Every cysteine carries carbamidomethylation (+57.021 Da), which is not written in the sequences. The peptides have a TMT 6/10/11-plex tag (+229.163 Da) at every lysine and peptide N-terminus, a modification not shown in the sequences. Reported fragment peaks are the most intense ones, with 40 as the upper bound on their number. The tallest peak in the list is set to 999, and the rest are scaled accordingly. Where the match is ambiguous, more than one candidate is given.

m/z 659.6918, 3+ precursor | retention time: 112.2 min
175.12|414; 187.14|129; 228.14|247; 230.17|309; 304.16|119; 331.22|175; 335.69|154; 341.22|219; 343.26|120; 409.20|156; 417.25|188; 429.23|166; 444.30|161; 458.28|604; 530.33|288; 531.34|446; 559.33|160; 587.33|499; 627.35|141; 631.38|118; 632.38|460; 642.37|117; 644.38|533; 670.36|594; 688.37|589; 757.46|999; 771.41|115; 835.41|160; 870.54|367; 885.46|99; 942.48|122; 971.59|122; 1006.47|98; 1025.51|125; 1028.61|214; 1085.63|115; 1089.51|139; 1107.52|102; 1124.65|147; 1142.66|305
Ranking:
1) LDETM[+15.9949]GGGTILNLLER [firm]
Molecular formula: C81[13C]4H146N21[15N]O29S; Theoretical neutral mass: 1976.0451 Da; Error: +4.3 ppm; Bonds covered: 15 of 15; Protein match: Flagellar biosynthesis protein FlhF (Dhaf_4133, B8FTQ0); Protein's organism: Desulfitobacterium hafniense
Fragment ions:
  757.46 y6
  458.28 b2
  670.36 b4-H2O
  688.37 b4
  644.38 y5
  587.33 b3
  175.12 y1
  870.54 y7
  230.17 cleaved tag
  1142.66 y11
  530.33 y4
  228.14 int. LN
  341.22 int. ILN
  1028.61 y9
  417.25 y3
  559.33 a3
  835.41 b5
  1124.65 y11-H2O
  627.35 y5-NH3
  1089.51 b9-H2O
  971.59 y8
  942.48 b8-CH4SO
  343.26 b1
  304.16 y2
  771.41 b5-CH4SO
  1085.63 y10
  1107.52 b9
  885.46 b7-CH4SO
  1006.47 b8

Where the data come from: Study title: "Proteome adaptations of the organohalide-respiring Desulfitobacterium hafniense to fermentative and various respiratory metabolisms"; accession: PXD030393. The material is from Desulfitobacterium hafniense DCB-2. The sample: strain: DCB-2; material: cells; extract: OFF-Gel peptide fraction; fraction: 01. The digestion used trypsin. Instrument: Orbitrap Fusion Lumos, HCD.